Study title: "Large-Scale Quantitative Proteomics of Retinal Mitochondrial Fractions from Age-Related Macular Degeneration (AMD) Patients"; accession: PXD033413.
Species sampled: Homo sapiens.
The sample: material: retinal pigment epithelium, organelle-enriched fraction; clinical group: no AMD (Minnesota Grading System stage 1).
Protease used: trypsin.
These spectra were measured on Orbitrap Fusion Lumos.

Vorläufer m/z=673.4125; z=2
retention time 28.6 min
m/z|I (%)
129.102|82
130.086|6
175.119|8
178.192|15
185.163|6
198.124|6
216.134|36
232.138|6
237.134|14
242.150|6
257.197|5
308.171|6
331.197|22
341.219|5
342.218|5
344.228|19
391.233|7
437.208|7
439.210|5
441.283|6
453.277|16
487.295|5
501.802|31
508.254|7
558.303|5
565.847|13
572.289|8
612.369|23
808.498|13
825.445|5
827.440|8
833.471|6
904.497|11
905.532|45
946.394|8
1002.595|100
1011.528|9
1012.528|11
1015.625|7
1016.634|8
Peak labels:
331.197 → y(3)
612.369 → y(6)
808.498 → y(8)
905.532 → y(9)
453.277 → y(9)(2+)
1002.595 → y(10)
501.802 → y(10)(2+)
565.847 → y(11)(2+)
216.134 → b(2)
344.228 → b(3)
441.283 → b(4)
1015.625 → b(10)
129.102 → y(1)-H2O
130.086 → y(1)-NH3
198.124 → b(2)-H2O
257.197 → internal-KK
391.233 → internal-PPPV
1016.634 → b(10)+i
Peptide matches: {"SKKPPPVPALPSK": "99%"}
Mods: none; Theoretical neutral mass: 1344.8129 Da; Error: -1.8 ppm; Share of listed intensity explained: 73%; Bond coverage: 6 of 12; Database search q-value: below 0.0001; Protein: E3 ubiquitin/ISG15 ligase TRIM25 (TRIM25, Q14258); Taxon: Homo sapiens; Residues whose order the peaks leave open: S1-K2, P6-V7, P8-L10, P11-K13